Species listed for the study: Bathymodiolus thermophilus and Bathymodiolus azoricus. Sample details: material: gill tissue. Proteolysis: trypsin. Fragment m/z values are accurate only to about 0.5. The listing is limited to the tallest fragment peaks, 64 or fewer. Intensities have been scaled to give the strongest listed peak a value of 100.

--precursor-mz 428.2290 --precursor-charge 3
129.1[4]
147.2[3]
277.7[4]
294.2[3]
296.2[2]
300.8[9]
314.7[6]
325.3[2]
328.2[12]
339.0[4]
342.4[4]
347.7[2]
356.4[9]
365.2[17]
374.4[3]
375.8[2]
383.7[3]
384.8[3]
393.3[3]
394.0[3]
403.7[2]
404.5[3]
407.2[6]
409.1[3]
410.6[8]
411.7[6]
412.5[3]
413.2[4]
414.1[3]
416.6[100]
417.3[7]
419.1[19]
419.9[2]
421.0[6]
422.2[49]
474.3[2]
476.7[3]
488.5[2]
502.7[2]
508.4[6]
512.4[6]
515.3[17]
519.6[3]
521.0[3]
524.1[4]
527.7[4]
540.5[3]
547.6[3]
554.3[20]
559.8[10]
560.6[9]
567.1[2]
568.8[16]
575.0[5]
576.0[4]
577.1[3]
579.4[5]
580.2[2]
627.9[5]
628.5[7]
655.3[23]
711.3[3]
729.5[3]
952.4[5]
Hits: {"KLASDLTEMFK": "99%"}
Molecular formula: C57H95N13O18S
Bond coverage: 5 of 10
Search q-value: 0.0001
Neutral mass: 1281.665 Da
Residues the ladder does not order: K1-D5, E8-M9
Annotation:
147.2	y1
294.2	y2
296.2	b3-NH3
314.7	b6^2
328.2	y5^2
356.4	b7-H2O^2
365.2	b7^2
384.8	y6^2
407.2	y3-H2O
422.2	prec-H2O^3
515.3	b5
554.3	y4
559.8	b10-H2O^2
568.8	b10^2 or y10-H2O^2
628.5	b6
655.3	y5
729.5	b7